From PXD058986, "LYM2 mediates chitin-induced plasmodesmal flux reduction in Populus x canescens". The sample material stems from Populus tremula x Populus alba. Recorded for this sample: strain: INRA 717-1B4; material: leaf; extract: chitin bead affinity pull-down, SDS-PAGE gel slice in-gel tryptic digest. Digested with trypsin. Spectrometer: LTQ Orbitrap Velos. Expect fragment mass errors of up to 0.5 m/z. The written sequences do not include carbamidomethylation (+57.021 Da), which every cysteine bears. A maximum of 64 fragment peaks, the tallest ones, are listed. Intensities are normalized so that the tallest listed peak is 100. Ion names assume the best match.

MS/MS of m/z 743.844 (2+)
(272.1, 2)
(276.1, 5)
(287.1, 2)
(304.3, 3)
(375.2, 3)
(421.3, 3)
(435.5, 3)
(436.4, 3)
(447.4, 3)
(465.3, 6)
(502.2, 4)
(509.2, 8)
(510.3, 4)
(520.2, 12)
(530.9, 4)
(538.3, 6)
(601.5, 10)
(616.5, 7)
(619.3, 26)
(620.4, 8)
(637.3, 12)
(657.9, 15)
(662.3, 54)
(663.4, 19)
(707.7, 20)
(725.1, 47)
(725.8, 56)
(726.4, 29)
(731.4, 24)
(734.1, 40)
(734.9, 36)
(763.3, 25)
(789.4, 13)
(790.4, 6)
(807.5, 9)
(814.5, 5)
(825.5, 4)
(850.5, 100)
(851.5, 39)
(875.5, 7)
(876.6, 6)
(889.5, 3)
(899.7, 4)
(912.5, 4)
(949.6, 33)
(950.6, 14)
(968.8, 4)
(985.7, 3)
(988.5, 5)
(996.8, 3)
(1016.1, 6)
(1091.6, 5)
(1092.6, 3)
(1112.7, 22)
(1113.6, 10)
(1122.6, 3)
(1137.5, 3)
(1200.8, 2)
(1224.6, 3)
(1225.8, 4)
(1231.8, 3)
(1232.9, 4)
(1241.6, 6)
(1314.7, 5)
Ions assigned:
y2 +ER	304.3
y5 +PNF	662.3
y6 +T	763.3
y7 +S	850.5
y8 +V	949.6
y9 +Y	1112.7
y11 +N[+0.9840]S	1314.7
y11++	657.9
b4	375.2
b5 +Y	538.3
b6 +V	637.3
b8 +ST	825.5
y2-NH3	287.1
b5-H2O	520.2
b6-H2O	619.3
b8-H2O	807.5
b6-H2O isotope	620.4
y5 isotope	663.4
y7 isotope	851.5
y8 isotope	950.6
y9 isotope	1113.6
Peptide call: ATN[+0.9840]SYVSTPNFER, fairly high, 90%
Modifications: deamidation on N3 | Molecular formula: C64H95N17O24 | Share of listed intensity explained: 50% | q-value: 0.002 | Order taken from the database: A1-T2, N3-S4, P9-F11, E12-R13